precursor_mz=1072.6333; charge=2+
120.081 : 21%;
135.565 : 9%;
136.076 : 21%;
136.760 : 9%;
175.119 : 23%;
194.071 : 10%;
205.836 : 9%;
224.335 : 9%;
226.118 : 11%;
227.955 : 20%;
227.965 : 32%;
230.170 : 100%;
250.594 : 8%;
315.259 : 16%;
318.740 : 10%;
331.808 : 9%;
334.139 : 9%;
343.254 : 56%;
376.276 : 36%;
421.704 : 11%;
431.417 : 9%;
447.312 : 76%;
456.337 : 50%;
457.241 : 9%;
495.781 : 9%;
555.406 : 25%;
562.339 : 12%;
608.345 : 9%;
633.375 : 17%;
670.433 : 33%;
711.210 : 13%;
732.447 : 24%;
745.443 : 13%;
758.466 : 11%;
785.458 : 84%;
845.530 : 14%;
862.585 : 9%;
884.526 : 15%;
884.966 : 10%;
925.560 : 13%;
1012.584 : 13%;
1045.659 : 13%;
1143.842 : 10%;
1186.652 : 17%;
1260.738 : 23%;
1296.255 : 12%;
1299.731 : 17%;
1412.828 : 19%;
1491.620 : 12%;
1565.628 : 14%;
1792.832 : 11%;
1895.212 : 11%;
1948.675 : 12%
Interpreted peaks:
376.276: y1+
447.312: y2+
562.339: y3+
633.375: y4+
732.447: y5+
845.530: y6+
1260.738: y10+
343.254: b1+
456.337: b2+
555.406: b3+
670.433: b4+
785.458: b5+
884.526: b6+
1012.584: b7+
1186.652: b9+
1299.731: b10+
1412.828: b11+
315.259: a1+
230.170: tag ion
Possible peptides: {"(tmt)-LLVDDVQSSLLVADAK(tmt)": "confident"}
Order taken from the database: none

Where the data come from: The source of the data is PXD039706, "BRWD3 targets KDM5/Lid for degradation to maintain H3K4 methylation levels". Source organism: Drosophila melanogaster. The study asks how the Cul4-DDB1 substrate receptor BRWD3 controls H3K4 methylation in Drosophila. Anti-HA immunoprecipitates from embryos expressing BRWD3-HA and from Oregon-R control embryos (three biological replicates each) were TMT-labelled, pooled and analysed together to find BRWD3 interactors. The digesting enzyme was trypsin. The spectra come from Orbitrap Fusion, and fragmentation was by HCD.